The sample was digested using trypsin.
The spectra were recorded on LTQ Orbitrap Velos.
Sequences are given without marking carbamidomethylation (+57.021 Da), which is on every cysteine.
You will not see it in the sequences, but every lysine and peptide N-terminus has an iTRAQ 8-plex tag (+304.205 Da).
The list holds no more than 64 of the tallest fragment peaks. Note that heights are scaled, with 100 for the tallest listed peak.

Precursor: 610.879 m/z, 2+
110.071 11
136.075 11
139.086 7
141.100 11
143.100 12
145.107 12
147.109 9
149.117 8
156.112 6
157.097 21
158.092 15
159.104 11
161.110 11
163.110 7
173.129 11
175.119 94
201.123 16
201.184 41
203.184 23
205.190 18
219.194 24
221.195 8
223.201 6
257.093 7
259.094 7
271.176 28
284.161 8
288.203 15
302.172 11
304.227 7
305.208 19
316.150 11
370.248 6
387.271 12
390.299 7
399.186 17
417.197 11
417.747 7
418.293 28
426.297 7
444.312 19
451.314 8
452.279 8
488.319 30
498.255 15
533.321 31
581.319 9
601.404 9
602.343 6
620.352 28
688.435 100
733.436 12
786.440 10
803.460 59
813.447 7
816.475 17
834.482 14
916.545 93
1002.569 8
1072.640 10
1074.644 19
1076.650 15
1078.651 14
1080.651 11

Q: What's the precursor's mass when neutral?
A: 1219.743 Da, i.e. (m/z − 1.00728) × 2.

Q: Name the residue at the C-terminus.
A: It is arginine (R).

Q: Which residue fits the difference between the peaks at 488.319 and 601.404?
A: A difference of 113.085 is observed; it matches leucine or isoleucine (L/I), residue mass 113.084.

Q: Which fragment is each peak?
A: y6 at 688.44 | y1 at 175.12 | y7 at 803.46 | b2 at 533.32 | y4 at 488.32 | b3 at 620.35 | b1 at 418.29 | y2-NH3 at 271.18 | b5-H2O at 816.48 | int. SI at 201.12 | y2 at 288.20 | y1-NH3 at 158.09 | b5 at 834.48 | y3 at 387.27 | b4 at 733.44 | int. DSI at 316.15 | int. SIT at 302.17 | int. SI-CO at 173.13 | int. DSIT at 417.20 | y7-NH3 at 786.44 | y5 at 601.40 | int. SIT-H2O at 284.16 | a1 at 390.30 | y3-NH3 at 370.25 | b3-H2O at 602.34

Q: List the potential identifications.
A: IDSITVLR
Match probability: 99%
Other candidates: none